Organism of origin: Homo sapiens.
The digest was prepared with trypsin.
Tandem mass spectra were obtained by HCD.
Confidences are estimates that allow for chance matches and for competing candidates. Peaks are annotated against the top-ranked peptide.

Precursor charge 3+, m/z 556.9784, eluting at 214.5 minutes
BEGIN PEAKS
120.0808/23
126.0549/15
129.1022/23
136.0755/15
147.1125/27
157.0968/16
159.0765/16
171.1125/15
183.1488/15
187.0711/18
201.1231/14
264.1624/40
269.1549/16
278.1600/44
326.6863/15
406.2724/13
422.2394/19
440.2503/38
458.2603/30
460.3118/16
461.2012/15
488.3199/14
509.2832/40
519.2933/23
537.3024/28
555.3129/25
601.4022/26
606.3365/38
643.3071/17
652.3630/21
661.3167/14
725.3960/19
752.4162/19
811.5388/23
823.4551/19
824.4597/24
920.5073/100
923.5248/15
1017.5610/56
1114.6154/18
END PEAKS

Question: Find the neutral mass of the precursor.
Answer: Applying (m/z − 1.00728) × 3 yields 1667.913 Da.

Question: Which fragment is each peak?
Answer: {"a2": 129.1022, "imm. Y": 136.0755, "y1": 147.1125, "b2": 157.0968, "internal GL": 171.1125, "internal LS": 201.1231, "b5-H2O": 440.2503, "b5": 458.2603, "y4": 460.3118, "internal PAYE": 461.2012, "y9++": 509.2832, "b6-H2O": 537.3024, "b6": 555.3129, "y11++": 606.3365, "b7": 652.3630, "internal PAYESI": 661.3167, "y6": 752.4162, "y7": 823.4551, "y8": 920.5073, "y9": 1017.5610, "y10": 1114.6154}

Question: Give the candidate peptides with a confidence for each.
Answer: VGLSTPPPPAYESIIK
Match probability: 99%
Runners-up: n/a

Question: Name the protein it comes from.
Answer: Myc target protein 1 (MYCT1, Q8N699), residues 215 to 230.

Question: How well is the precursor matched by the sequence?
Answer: The m/z should be 556.9784 in theory, so the error is 0.0 ppm.

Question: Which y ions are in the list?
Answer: y1, y4, y6, y7, y8, y9, y10 and y11.